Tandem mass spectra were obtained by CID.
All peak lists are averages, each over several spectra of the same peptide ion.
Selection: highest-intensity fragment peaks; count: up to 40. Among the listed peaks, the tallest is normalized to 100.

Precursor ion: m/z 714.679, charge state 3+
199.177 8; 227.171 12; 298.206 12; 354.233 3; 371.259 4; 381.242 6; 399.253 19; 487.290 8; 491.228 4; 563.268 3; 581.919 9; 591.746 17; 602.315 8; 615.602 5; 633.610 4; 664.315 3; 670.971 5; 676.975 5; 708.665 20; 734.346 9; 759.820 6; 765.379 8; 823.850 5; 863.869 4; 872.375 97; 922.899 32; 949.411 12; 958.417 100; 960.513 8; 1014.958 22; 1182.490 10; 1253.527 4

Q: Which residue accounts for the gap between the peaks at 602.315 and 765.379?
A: A gap of 163.064 fits tyrosine (Y), residue mass 163.063.

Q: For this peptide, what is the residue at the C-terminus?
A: Arginine [R].

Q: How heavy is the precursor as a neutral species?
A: That works out to 2141.015 Da: (m/z − 1.00728) × 3.

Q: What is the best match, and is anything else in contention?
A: ILATPGAHQAPC(cam)C(cam)YDALGAR - secure

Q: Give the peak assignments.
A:
- 487.29: y5
- 602.32: y6 +D
- 765.38: y7 +Y
- 1182.49: y10 +PC(cam)C(cam)
- 591.75: y10^2
- 1253.53: y11 +A
- 759.82: y13^2 +HQ
- 823.85: y15^2 +GA
- 872.38: y16^2 +P
- 922.90: y17^2 +T
- 615.60: y17^3
- 958.42: y18^2 +A
- 1014.96: y19^2 +L
- 676.98: y19^3
- 227.17: b2 +IL
- 298.21: b3 +A
- 399.25: b4 +T
- 960.51: b10
- 863.87: b16^2
- 949.41: y18-H2O^2
- 381.24: b4-H2O
- 199.18: a2
- 371.26: a4
- 708.67: precursor-H2O^3
- 491.23: int. PGAHQ